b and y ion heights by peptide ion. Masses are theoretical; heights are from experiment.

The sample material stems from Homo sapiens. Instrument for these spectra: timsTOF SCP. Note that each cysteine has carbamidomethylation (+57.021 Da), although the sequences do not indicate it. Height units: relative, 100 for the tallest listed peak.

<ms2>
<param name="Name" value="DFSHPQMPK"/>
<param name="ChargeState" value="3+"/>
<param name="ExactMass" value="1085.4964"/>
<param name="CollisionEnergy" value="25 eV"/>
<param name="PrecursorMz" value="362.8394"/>
<mass_to_charge>244.166 486.242 487.194 600.317 737.376</mass_to_charge>
<intensity>79 100 55 77 31</intensity>
<ann>"y2" "y8 2+" "b4" "y5" "y6"</ann>
</ms2>

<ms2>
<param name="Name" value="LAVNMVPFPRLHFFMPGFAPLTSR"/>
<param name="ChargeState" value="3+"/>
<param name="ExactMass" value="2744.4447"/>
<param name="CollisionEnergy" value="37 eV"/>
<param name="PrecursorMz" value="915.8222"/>
<mass_to_charge>287.171 473.261 529.280 573.336 628.349 835.455 848.462 900.976 945.515 1059.559 1223.624</mass_to_charge>
<intensity>6 100 49 36 55 70 55 51 43 68 6</intensity>
<ann>"y5 2+" "y9 2+" "b5" "y5" "b6" "b14 2+" "y8" "b15 2+" "y9" "y18 2+" "y11"</ann>
</ms2>

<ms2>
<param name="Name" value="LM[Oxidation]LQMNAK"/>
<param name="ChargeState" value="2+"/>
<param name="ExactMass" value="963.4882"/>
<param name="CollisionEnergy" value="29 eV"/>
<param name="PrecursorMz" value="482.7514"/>
<mass_to_charge>261.127 463.233 591.292 704.376 851.411</mass_to_charge>
<intensity>96 57 64 100 89</intensity>
<ann>"b2" "y4" "y5" "y6" "y7"</ann>
</ms2>

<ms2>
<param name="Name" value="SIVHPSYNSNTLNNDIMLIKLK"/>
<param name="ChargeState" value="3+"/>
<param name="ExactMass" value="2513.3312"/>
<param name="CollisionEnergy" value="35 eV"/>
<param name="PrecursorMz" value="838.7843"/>
<mass_to_charge>388.292 429.796 437.251 600.786 601.352 714.349 745.500 784.399 858.585 898.442 1108.081</mass_to_charge>
<intensity>98 94 45 85 90 96 55 18 100 47 66</intensity>
<ann>"y3" "y7 2+" "b4" "b11 2+" "y10 2+" "b13 2+" "y6" "b7" "y7" "b8" "y19 2+"</ann>
</ms2>

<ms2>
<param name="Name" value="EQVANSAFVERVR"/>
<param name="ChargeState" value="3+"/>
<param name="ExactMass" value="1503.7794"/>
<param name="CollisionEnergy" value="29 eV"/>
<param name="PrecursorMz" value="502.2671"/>
<mass_to_charge>258.108 274.187 280.169 357.177 403.238 430.288 438.756 482.272 539.294 542.257 559.331 574.812 624.346 658.399 688.376 805.468 876.505 963.537 1077.580 1148.617</mass_to_charge>
<intensity>14 11 14 10 24 24 15 25 91 6 10 96 100 16 10 20 7 3 9 2</intensity>
<ann>"b2" "y2" "y4 2+" "b3" "y6 2+" "y3" "y7 2+" "y8 2+" "y9 2+" "b5" "y4" "y10 2+" "y11 2+" "y5" "y12 2+" "y6" "y7" "y8" "y9" "y10"</ann>
</ms2>

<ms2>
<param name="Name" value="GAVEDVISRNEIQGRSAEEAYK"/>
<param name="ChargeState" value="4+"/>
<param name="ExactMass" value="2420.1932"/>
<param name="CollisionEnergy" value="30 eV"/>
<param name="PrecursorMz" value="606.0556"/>
<mass_to_charge>228.134 747.863 856.440 869.429 1010.490</mass_to_charge>
<intensity>40 74 72 100 37</intensity>
<ann>"b3" "y13 2+" "b16 2+" "y15 2+" "y9"</ann>
</ms2>

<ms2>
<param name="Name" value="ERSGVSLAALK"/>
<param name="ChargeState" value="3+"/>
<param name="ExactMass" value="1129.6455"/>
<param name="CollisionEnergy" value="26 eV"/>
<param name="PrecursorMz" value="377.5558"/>
<mass_to_charge>258.181 260.197 286.151 331.234 373.183 402.271 430.204 515.355 529.273 602.387 616.305 729.389 800.426</mass_to_charge>
<intensity>20 42 46 35 29 58 100 50 60 66 45 67 31</intensity>
<ann>"y5 2+" "y2" "b2" "y3" "b3" "y4" "b4" "y5" "b5" "y6" "b6" "b7" "b8"</ann>
</ms2>

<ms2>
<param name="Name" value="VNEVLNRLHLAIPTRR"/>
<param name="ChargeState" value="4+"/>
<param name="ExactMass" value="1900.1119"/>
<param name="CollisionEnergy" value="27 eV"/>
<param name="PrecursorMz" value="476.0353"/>
<mass_to_charge>265.164 321.706 357.224 529.320 594.846 642.405 713.442 730.452 779.986 938.542 1259.722</mass_to_charge>
<intensity>100 99 67 89 48 45 57 56 87 32 29</intensity>
<ann>"y4 2+" "y5 2+" "y6 2+" "y4" "b10 2+" "y5" "y6" "y12 2+" "y13 2+" "b8" "b11"</ann>
</ms2>

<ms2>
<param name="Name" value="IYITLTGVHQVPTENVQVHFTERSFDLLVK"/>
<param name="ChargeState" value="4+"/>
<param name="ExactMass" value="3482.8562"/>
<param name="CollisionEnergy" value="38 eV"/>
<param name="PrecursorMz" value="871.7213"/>
<mass_to_charge>277.155 359.265 390.239 472.349 491.286 563.816 587.376 604.370 613.351 883.478 966.521 1031.042 1130.092 1189.629</mass_to_charge>
<intensity>61 59 52 71 48 65 52 57 100 61 67 60 99 29</intensity>
<ann>"b2" "y3" "b3" "y4" "b4" "b10 2+" "y5" "b5" "b11 2+" "b16 2+" "y16 2+" "y17 2+" "y19 2+" "b21 2+"</ann>
</ms2>

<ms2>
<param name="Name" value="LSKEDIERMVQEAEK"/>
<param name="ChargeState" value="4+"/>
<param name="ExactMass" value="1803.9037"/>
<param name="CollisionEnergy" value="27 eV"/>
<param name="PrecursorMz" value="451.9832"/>
<mass_to_charge>276.155 347.193 458.261 476.235 486.261 495.755 551.782 573.288 604.294 616.819 665.345 674.332 738.854 846.417 971.516 1102.556</mass_to_charge>
<intensity>48 36 25 51 67 100 80 47 6 74 69 58 56 41 25 42</intensity>
<ann>"y2" "y3" "b4" "y4" "b8 2+" "y8 2+" "b9 2+" "b5" "y5" "y10 2+" "b11 2+" "y11 2+" "y12 2+" "y14 2+" "b8" "b9"</ann>
</ms2>

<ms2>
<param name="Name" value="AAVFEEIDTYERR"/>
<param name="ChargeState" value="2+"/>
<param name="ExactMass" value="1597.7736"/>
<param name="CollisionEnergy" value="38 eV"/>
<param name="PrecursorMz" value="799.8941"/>
<mass_to_charge>331.220 389.218 647.304 724.374 875.415 1081.527</mass_to_charge>
<intensity>55 64 100 65 77 92</intensity>
<ann>"y2" "b4" "b6" "y5" "b8" "y8"</ann>
</ms2>